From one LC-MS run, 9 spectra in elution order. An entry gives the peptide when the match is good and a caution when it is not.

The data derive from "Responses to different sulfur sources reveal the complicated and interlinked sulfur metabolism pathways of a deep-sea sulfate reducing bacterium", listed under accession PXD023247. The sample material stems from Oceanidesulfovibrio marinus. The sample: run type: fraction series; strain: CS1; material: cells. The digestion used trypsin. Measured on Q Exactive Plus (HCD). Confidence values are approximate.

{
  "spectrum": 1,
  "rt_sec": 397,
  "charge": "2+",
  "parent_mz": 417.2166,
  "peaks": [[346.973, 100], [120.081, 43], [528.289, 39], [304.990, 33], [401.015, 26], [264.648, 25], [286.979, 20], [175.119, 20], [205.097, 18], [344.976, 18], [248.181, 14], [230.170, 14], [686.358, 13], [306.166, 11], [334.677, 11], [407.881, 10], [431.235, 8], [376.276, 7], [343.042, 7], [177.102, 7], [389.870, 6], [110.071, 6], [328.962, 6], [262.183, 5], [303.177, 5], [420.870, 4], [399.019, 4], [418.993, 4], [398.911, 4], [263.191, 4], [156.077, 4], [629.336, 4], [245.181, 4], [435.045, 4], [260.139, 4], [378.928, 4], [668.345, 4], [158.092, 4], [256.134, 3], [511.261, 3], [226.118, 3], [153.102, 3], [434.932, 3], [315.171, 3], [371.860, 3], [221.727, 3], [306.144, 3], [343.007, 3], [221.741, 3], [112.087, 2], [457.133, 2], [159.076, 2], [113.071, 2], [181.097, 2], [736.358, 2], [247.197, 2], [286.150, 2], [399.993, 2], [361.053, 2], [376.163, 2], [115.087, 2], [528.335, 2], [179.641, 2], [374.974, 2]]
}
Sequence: unassigned

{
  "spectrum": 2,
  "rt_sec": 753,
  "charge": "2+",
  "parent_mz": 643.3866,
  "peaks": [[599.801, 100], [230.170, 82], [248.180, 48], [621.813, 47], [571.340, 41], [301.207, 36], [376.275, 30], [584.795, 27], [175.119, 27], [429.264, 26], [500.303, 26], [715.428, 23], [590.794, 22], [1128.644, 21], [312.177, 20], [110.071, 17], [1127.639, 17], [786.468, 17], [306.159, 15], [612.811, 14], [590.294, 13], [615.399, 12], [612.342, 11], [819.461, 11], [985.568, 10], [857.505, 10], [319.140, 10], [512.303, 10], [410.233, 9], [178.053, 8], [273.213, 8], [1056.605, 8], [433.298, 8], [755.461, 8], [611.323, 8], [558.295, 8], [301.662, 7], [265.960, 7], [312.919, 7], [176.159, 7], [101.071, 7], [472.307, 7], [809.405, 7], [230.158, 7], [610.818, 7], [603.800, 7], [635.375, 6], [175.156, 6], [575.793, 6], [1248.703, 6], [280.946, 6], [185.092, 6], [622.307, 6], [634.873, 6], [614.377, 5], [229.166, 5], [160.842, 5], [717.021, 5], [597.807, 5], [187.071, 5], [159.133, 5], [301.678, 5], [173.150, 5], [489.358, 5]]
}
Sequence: (tmt)-AQAAAPGGGK(tmt)
Est. probability: 90%
Matched peaks: 376.275 is y1 | 433.298 is y2 | 715.428 is y6 | 786.468 is y7 | 857.505 is y8 | 985.568 is y9 | 301.207 is b1 | 429.264 is b2 | 500.303 is b3 | 571.340 is b4 | 273.213 is a1 | 472.307 is a3 | 634.873 is p-NH3++ | 101.071 is imm Q | 230.170 is cleaved tag | 635.375 is p-NH3++ isotope

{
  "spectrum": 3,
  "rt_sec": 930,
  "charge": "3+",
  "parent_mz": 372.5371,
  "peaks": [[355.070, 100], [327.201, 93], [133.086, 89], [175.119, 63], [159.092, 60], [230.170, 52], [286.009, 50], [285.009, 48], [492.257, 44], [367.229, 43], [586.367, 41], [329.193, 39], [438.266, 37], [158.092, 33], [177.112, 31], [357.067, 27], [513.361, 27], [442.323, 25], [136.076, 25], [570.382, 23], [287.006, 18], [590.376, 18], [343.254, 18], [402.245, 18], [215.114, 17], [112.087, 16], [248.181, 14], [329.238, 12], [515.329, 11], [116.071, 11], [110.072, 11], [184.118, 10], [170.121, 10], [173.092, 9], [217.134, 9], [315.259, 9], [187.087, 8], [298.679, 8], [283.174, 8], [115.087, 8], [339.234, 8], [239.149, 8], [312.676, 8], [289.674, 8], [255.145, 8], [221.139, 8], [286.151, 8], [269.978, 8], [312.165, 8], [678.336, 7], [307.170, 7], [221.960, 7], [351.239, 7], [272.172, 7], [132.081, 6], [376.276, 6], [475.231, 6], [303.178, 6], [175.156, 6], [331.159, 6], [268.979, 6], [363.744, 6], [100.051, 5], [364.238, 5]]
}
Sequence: no peptide assigned

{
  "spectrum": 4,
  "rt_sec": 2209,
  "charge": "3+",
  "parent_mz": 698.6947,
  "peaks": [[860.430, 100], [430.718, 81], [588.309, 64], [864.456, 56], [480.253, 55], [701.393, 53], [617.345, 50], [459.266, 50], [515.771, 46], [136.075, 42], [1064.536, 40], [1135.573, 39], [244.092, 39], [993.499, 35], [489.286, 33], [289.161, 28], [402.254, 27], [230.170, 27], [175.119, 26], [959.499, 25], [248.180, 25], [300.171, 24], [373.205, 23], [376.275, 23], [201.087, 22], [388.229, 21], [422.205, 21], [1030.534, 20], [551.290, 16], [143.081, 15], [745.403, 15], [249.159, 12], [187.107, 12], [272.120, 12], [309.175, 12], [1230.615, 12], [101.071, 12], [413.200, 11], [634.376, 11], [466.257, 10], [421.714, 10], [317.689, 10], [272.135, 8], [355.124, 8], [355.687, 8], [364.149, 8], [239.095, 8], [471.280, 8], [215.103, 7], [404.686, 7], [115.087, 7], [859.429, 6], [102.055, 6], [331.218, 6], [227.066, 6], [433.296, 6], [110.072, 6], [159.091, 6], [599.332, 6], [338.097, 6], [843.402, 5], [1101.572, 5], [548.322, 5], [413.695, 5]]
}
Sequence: not identified

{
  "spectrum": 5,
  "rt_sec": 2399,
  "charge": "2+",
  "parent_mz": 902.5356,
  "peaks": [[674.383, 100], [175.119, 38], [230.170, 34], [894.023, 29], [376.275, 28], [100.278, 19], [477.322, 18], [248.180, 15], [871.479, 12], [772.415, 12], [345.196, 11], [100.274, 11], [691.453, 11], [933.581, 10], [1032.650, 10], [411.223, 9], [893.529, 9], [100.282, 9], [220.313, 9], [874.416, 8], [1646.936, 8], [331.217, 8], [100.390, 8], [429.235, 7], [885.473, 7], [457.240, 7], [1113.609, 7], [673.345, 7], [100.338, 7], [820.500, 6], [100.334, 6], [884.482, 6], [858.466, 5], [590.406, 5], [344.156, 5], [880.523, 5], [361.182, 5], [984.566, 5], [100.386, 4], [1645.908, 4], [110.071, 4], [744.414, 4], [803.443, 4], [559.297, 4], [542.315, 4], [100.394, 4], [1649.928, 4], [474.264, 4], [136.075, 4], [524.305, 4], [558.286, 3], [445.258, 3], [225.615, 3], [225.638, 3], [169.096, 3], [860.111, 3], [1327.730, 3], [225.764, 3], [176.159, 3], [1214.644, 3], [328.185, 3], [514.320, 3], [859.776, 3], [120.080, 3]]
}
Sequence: none found

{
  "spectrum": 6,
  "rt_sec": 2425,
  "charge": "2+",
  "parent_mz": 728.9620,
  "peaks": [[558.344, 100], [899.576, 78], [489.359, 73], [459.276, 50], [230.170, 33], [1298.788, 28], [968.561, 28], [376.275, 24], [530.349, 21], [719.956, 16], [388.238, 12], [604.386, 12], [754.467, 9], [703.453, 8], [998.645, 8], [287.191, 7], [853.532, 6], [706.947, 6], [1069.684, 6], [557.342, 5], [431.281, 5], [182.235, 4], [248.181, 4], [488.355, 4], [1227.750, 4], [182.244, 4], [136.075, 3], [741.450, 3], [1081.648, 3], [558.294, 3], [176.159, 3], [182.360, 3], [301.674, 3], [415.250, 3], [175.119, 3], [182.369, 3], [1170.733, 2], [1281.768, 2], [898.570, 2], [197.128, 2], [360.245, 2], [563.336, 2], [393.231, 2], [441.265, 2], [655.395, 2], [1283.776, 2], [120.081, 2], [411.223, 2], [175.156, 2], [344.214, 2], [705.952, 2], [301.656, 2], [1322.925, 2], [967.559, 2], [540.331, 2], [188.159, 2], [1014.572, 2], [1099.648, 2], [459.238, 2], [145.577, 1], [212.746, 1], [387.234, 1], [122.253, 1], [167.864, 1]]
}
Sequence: (tmt)-GTAVPVVDLK(tmt)
Est. probability: 99%
Matched peaks: 376.275 is y1 | 489.359 is y2 | 604.386 is y3 | 703.453 is y4 | 899.576 is y6 | 998.645 is y7 | 1069.684 is y8 | 1170.733 is y9 | 287.191 is b1 | 388.238 is b2 | 459.276 is b3 | 558.344 is b4 | 655.395 is b5 | 754.467 is b6 | 853.532 is b7 | 968.561 is b8 | 1081.648 is b9 | 441.265 is b3-H2O | 540.331 is b4-H2O | 360.245 is a2 | 431.281 is a3 | 530.349 is a4 | 719.956 is p-H2O++ | 197.128 is internal VP | 411.223 is internal PVVD | 230.170 is cleaved tag

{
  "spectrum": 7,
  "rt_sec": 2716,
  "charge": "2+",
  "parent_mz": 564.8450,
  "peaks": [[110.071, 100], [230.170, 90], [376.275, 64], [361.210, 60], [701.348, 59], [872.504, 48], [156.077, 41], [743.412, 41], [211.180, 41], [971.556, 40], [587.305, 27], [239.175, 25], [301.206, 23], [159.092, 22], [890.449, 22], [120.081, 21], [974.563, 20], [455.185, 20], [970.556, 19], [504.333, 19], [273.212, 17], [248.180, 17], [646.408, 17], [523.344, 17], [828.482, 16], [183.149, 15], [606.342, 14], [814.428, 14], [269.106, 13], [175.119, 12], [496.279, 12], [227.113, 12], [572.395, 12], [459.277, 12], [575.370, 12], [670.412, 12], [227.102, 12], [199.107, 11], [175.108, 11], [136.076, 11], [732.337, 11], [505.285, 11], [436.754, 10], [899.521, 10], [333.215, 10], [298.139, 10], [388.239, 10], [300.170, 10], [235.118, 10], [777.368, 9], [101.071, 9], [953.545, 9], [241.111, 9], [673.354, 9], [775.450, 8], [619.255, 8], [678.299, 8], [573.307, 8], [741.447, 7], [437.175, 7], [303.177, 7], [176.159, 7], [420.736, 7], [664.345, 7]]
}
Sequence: not identified
Seems to contain ions of: (tmt)-MPENILWMHPEAAQK(tmt), charge 4, m/z 564.05; its peaks: 376.275 is y1 | 504.333 is y2 | 575.370 is y3 | 587.305 is b3 | 646.408 is y4 | 701.348 is b4 | 775.450 is y5 | 814.428 is b5 | 872.504 is y6

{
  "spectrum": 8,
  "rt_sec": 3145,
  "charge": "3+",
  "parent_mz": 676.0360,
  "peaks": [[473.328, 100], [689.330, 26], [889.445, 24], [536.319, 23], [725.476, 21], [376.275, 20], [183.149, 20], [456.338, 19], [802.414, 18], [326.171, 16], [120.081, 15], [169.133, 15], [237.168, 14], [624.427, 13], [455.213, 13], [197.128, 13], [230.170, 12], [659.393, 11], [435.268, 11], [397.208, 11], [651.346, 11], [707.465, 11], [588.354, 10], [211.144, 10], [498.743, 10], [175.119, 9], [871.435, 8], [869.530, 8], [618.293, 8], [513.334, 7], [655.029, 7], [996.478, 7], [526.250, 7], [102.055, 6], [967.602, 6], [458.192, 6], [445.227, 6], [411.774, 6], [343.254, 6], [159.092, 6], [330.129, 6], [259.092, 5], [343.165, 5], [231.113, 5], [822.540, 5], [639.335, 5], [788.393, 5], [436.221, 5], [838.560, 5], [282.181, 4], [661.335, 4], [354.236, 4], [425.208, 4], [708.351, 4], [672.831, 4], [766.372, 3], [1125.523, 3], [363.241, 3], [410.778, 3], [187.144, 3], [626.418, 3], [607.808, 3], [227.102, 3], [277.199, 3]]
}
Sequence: (tmt)-ILPATLEFM(ox)DNFTIR
Est. probability: 95%
Matched peaks: 175.119 is y1 | 536.319 is y4 | 343.254 is b1 | 456.338 is b2 | 624.427 is b4 | 725.476 is b5 | 838.560 is b6 | 967.602 is b7 | 707.465 is b5-H2O | 102.055 is imm E | 120.081 is imm F | 230.170 is cleaved tag

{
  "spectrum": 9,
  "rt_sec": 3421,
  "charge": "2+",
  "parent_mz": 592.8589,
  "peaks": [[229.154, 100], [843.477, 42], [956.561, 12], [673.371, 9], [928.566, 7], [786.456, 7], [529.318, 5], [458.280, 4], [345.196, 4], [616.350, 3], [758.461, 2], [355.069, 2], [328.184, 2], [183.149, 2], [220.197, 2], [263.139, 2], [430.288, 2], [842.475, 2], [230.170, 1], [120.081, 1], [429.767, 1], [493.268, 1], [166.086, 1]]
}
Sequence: (tmt)-DIASGLGLPL
Est. probability: 98%
Matched peaks: 229.154 is y2 | 345.196 is b1 | 458.280 is b2 | 529.318 is b3 | 616.350 is b4 | 673.371 is b5 | 786.456 is b6 | 843.477 is b7 | 956.561 is b8 | 430.288 is a2 | 758.461 is a6 | 928.566 is a8 | 230.170 is cleaved tag